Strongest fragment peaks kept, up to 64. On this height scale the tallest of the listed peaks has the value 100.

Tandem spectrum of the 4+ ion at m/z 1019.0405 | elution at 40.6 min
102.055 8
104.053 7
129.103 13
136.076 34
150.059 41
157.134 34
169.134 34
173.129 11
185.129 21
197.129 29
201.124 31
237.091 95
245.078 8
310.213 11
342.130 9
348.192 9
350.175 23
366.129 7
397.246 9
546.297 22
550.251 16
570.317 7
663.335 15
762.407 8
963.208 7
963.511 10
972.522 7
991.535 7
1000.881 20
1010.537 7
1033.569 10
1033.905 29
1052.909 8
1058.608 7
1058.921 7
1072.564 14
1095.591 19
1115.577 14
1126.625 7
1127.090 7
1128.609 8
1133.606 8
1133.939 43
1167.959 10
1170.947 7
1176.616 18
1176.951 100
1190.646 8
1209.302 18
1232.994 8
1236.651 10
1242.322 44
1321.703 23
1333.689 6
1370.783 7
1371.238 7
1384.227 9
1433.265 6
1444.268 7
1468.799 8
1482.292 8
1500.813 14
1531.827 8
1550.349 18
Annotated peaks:
150.059  y1 +M
237.091  y2 +S
350.175  y3 +I
546.297  y5 +PV
185.129  b2 +AL
348.192  b3 +Y
550.251  b5 +SD
663.335  b6 +I
762.407  b7 +V
1190.646  b21^2+
1033.569  b27^3+
1133.606  b30^3+ +GQD
1176.616  b31^3+ +E
157.134  a2
310.213  internal PVI
342.130  internal DEP
366.129  internal YSD
397.246  internal PVIS
102.055  immonium E
104.053  immonium M
136.076  immonium Y
1033.905  b27^3+ isotope
Candidate sequences:
* ALYSDIVTLENKDGEKFKTVKPYVFIVGQDEPVISM - highly likely
Modified residues: none | Theoretical neutral mass: 4072.1119 Da | Error: +5.2 ppm | Cleavages seen: 12 of 35 | Source protein: Small ribosomal subunit protein eS4 (rps4e, P62428) | Precursor neutral mass: 4072.133 Da | Stretches of unproven order: A1-L2, S4-D5, T8-K21, P22-V27, G28-D30, P32-V33

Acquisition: The study covers Nitratidesulfovibrio vulgaris str. Hildenborough and Methanococcus maripaludis S2. Sample conditions: treatment: monoculture; material: whole cells; medium: CCMA medium, anaerobic, 37 °C; time: stationary phase. Peptides were generated by digestion with trypsin. Note that the data were acquired on Orbitrap Exploris 480 with HCD fragmentation.